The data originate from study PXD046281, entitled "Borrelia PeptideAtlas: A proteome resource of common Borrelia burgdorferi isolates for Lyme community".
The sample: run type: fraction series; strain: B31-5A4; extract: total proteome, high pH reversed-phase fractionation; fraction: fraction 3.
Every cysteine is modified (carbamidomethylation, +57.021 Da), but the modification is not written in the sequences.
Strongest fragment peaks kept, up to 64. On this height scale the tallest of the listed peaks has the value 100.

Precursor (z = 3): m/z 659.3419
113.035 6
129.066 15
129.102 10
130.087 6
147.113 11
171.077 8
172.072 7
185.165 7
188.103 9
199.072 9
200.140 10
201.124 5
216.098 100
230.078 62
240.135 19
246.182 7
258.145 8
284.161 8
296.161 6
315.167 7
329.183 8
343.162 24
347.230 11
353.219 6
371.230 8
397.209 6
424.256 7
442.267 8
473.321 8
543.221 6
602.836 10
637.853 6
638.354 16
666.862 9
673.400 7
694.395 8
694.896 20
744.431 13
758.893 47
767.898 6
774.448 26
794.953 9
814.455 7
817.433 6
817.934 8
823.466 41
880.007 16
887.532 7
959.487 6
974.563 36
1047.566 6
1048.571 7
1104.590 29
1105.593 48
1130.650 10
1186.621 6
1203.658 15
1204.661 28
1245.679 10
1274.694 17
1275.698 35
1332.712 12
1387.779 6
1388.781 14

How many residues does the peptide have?
It contains 18 residues.

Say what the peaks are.
147.113  y1
473.321  y4
673.400  y6
774.448  y7
887.532  y8
974.563  y9
1130.650  y11
1245.679  y12
1332.712  y13
666.862  y13²⁺
767.898  y14²⁺
817.433  y15²⁺
230.078  b2
343.162  b3
129.102  y1-H2O
130.087  y1-NH3
200.140  y3-NH3²⁺
758.893  y14-H2O²⁺
315.167  a3
817.934  y15²⁺ M+1

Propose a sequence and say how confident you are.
{"DNLVW(ox)SDGVSITAEGIRK": "99%"}

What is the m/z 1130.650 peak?
At m/z 1130.650 the ion is y11, which denotes the last 11 residues (GVSITAEGIRK), charge 1+.